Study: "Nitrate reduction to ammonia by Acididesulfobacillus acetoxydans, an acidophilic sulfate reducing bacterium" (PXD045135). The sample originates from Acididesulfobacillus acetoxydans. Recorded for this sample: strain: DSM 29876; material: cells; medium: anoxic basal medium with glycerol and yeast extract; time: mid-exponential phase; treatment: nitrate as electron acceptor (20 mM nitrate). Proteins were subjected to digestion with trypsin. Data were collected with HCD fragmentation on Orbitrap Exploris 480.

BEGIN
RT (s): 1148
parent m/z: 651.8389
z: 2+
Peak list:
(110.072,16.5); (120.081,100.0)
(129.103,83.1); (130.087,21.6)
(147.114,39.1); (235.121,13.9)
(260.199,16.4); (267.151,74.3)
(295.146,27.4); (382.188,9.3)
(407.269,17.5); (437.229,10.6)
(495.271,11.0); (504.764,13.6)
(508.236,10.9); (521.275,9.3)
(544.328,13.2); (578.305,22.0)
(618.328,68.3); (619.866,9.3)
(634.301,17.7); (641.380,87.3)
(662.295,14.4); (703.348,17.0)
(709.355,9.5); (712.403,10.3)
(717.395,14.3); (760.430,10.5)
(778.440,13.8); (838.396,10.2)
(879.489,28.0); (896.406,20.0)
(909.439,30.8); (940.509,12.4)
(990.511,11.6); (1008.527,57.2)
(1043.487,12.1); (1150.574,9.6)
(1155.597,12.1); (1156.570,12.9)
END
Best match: FFETHPHFLK
Posterior probability: 0.99
Formula: C65H87N15O14; Error: +5.8 ppm; Bonds covered: 9 of 9; Protein's organism: Acididesulfobacillus acetoxydans; Measured neutral mass: 1301.663 Da
Fragment matches: 110.072 H immonium; 120.081 F immonium; 129.103 y(1)-H2O; 130.087 y(1)-NH3; 147.114 y(1); 235.121 internal-HP; 260.199 y(2); 267.151 a(2); 295.146 b(2); 382.188 internal-PHF; 407.269 y(3); 495.271 internal-PHFL; 504.764 y(8)++; 544.328 y(4); 578.305 y(9)++; 634.301 a(5); 641.380 y(5); 662.295 b(5); 778.440 y(6); 879.489 y(7); 896.406 b(7); 990.511 y(8)-H2O; 1008.527 y(8); 1043.487 b(8); 1155.597 y(9); 1156.570 b(9)
Probable second peptide in the scan: KVQQDIIDGKIVPPYNK (3+), giving 521.275 y(4); 618.328 y(5); 712.403 b(6); 717.395 y(6); 940.509 b(8)